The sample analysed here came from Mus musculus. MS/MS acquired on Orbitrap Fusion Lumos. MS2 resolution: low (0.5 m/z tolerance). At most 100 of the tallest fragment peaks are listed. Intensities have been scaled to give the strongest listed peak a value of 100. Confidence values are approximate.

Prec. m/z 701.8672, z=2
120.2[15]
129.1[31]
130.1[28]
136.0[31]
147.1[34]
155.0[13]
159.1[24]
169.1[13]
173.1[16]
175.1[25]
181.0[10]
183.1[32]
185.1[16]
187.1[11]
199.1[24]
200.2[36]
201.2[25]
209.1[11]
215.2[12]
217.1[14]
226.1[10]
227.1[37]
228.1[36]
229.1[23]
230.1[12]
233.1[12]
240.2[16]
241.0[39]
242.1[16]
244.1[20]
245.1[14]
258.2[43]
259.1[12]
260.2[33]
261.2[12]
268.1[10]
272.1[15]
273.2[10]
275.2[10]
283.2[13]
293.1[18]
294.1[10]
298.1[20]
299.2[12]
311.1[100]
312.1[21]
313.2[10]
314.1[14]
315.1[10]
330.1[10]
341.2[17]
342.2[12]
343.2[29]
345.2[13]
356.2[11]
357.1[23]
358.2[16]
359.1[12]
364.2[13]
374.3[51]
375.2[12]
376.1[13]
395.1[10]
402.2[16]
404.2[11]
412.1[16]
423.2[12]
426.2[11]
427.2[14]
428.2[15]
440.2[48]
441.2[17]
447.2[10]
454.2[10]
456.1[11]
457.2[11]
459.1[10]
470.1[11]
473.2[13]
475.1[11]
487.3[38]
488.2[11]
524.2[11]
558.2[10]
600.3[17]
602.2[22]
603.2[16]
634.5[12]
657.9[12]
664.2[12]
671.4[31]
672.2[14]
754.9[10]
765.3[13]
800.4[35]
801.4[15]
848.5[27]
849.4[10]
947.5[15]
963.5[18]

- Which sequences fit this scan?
  (-nh3)-QAQEYEALLNIK
Match confidence: 0.99

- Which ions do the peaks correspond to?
  b3 311.1
y3 374.3
b4 440.2
y4 487.3
y7 800.4
y1 147.1
y2 260.2
b2 183.1
y1-H2O 129.1
y6 671.4
imm. Y 136.0
y8 963.5
b3-H2O 293.1
b4 M+1 441.2
y5 600.3
b5 603.2
a4 412.1
y7 M+1 801.4
y6 M+1 672.2
a2 155.0
a3 283.2
b4-NH3 423.2
y3 M+1 375.2
y3-H2O 356.2
y4 M+1 488.2

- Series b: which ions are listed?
  b2, b3, b4 and b5.